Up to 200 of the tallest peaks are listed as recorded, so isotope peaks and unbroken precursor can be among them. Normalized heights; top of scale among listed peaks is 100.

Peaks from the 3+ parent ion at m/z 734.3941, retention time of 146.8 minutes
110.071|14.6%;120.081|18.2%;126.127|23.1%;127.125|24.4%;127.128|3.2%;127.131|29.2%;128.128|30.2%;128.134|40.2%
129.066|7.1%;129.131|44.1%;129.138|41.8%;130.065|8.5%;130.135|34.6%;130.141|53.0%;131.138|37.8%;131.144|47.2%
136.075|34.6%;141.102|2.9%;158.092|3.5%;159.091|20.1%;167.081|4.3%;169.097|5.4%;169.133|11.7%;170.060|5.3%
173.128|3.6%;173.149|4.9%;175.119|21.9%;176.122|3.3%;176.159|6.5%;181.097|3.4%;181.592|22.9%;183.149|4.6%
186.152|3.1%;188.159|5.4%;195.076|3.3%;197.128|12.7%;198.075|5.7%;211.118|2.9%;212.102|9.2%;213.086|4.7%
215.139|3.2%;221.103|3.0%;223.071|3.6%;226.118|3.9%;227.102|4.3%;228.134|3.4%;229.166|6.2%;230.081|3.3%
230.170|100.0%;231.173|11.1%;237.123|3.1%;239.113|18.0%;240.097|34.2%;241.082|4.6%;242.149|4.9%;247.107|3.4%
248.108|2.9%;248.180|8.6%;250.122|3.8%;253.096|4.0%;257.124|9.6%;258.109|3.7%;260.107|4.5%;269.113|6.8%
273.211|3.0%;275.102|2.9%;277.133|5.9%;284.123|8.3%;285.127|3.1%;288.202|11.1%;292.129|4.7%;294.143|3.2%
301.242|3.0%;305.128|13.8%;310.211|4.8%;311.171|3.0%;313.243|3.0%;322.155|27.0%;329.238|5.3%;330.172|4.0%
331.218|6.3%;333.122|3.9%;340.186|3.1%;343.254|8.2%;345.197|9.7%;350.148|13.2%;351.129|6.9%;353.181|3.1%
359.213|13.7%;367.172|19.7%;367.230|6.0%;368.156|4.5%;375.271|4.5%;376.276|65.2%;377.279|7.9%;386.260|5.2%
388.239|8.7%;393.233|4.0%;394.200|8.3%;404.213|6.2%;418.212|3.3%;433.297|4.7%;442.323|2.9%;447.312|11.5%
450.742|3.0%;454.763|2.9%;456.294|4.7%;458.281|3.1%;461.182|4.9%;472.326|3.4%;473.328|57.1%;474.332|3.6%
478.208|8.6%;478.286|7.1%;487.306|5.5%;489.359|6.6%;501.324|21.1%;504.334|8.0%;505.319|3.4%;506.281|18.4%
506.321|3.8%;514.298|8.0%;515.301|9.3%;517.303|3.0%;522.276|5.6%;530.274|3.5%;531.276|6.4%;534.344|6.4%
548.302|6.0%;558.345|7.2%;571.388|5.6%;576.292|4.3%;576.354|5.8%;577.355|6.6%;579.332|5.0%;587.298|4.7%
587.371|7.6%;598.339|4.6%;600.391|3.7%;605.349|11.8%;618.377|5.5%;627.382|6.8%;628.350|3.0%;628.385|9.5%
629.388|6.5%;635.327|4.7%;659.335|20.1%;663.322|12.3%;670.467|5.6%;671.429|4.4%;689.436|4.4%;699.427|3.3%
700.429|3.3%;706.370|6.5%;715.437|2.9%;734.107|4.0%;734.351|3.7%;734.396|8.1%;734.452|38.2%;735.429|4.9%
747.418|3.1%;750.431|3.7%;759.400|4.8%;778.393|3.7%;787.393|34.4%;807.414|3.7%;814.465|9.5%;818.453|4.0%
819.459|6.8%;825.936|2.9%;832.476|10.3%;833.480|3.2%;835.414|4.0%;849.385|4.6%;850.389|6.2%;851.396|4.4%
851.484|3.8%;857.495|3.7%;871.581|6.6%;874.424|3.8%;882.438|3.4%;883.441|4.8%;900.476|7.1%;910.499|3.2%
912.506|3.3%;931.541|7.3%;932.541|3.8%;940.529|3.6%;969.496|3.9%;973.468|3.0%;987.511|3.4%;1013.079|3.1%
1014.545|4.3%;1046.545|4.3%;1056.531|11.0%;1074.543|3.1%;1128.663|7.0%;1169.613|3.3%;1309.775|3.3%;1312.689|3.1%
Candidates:
- (+229.16)-DWQQISSLYTYNPK(+229.16) - 0.99
Molecular formula: C96[13C]8H155N21[15N]2O29
Calculated monoisotopic mass: 2200.1570 Da
Precursor mass error: +1.6 ppm
Share of listed intensity explained: 44%
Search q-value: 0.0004
Source protein: Calcium homeostasis modulator family member 6 (CALHM6, A0A8D0U0S3)
Species: Sus scrofa
Observed mass: 2200.160 Da
Order not shown by the fragments: none
Fragment annotation: reporter (126.127) | reporter (127.125) | reporter (127.128) | reporter (127.131) | reporter (128.128) | reporter (128.134) | reporter (129.131) | reporter (129.138) | reporter (130.135) | reporter (130.141) | reporter (131.138) | reporter (131.144) | imm(Y) (136.075) | imm(W) (159.091) | intact tag (230.170) | intact tag 13C (231.173) | b1 (345.197) | y1 (376.276) | y1 13C (377.279) | y2 (473.328) | y2 13C (474.332) | b2 (531.276) | y3 (587.371) | b3 (659.335) | precursor+++ (734.396) | y4 (750.431) | a4 (759.400) | b4 (787.393) | y5 (851.484) | b5 (900.476) | b6-H2O (969.496) | b6 (987.511) | y6 (1014.545) | a7 (1046.545) | b7-H2O (1056.531) | b7 (1074.543) | b8-H2O (1169.613)

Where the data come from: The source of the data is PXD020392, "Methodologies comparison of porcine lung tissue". The sample was sourced from Sus scrofa domesticus. Proteins were cut into peptides with trypsin. MS instrument: Orbitrap Fusion Lumos | fragmentation: HCD.